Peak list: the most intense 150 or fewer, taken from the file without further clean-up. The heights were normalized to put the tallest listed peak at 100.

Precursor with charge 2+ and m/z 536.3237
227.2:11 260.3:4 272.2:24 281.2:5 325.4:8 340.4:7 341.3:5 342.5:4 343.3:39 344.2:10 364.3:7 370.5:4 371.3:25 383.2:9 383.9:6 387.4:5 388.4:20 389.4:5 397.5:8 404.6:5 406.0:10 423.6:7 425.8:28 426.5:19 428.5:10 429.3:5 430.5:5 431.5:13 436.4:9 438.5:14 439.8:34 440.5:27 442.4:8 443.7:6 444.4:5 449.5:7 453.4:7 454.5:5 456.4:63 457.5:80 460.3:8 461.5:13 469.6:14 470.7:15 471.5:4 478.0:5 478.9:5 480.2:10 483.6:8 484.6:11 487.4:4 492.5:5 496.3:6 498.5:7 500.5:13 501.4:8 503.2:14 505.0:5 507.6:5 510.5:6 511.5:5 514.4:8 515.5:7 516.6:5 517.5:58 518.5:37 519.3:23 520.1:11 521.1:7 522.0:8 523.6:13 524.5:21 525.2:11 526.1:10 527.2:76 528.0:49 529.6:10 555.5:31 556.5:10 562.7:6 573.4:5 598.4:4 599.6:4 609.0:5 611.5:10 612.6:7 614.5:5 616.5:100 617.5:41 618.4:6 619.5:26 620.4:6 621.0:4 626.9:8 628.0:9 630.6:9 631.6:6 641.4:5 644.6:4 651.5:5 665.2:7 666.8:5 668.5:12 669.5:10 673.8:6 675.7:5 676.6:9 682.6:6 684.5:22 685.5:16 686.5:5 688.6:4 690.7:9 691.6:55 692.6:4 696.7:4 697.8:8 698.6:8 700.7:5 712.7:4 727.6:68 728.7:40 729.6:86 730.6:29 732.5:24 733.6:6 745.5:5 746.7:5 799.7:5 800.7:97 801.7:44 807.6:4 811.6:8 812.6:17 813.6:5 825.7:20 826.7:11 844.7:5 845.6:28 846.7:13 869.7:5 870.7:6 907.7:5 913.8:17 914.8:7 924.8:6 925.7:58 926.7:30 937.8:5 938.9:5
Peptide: SAIAIVEQIK (confidence 0.99)
Monoisotopic mass: 1070.6336 Da
Precursor error: -0.7 ppm
Intensity explained: 45%
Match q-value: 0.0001
Precursor neutral mass: 1070.633 Da
Stretches of unproven order: S1-A2
What each peak is:
y5+ 616.5
y7+ 800.7
y6+ 729.6
y8++ 457.5
precursor-H2O++ 527.2
b5+ 456.4
b9+ 925.7
y4+ 517.5
y7+ isotope 801.7
y5+ isotope 617.5
b4+ 343.3
b6+ 555.5
b9+ isotope 926.7
y6+ isotope 730.6
y3-NH3+ 371.3
b3+ 272.2
b7+ 684.5
y3+ 388.4
y8+ 913.8
b8+ 812.6
b5-H2O+ 438.5
b6+ isotope 556.5
b4-H2O+ 325.4
y8+ isotope 914.8
y3+ isotope 389.4
b9-H2O+ 907.7
b8+ isotope 813.6
y2+ 260.3

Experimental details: Material from Selaginella moellendorffii was analysed. Native extract in Tris/NaCl/NP40 buffer; SEC or triple-column ion exchange (PolyWax, PolyWax, PolyCAT) HPLC fractionation; SP3 or ultrafiltration buffer exchange, reduction/alkylation, trypsin digest, C18 desalting; 75 min data-dependent LC-MS/MS on Orbitrap Fusion/Lumos. Experimental condition: run type: fraction series; material: green tissue; extract: native protein extract, size exclusion chromatography; fraction: SEC fraction 26. The digest was prepared with trypsin. MS used: Orbitrap Fusion Lumos. Fragment masses are of low resolution, good to about 0.5 m/z.